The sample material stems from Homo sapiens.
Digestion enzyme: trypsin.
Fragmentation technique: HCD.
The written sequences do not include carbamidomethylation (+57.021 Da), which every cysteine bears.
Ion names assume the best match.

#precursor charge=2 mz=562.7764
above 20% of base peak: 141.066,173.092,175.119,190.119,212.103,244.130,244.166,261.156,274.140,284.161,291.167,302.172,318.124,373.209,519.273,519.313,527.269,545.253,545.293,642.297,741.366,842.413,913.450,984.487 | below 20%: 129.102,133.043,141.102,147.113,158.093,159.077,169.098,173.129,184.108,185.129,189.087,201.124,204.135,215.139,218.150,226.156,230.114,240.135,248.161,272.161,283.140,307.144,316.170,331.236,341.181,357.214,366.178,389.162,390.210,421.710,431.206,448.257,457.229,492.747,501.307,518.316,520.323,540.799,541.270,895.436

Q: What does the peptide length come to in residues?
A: Residue count: 10.

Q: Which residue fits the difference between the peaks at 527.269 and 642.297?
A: Taking the difference yields 115.028, in agreement with aspartate (D), residue mass 115.027.

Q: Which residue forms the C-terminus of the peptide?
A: R = arginine.

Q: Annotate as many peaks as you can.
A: 175.119 is y1 +R, 390.210 is y3 +SQ, 527.269 is y4 +H, 642.297 is y5 +D, 741.366 is y6 +V, 842.413 is y7 +T, 421.710 is y7(2+), 913.450 is y8 +A, 457.229 is y8(2+), 984.487 is y9 +A, 492.747 is y9(2+), 141.066 is b1 +(+43.01)-P, 212.103 is b2 +A, 283.140 is b3 +A, 158.093 is y1-NH3, 895.436 is y8-H2O, 366.178 is b4-H2O, 184.108 is a2, 244.130 is AAT internal, 272.161 is ATV internal

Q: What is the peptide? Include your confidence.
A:
1. (+43.01)-PAATVDHSQR | high, 99%

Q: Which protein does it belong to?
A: CCR4-NOT transcription complex subunit 7 (CNOT7, Q9UIV1), residues 2 to 11.

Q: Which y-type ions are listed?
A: y1, y3, y4, y5, y6, y7, y8 and y9.

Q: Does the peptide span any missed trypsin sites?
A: It has none.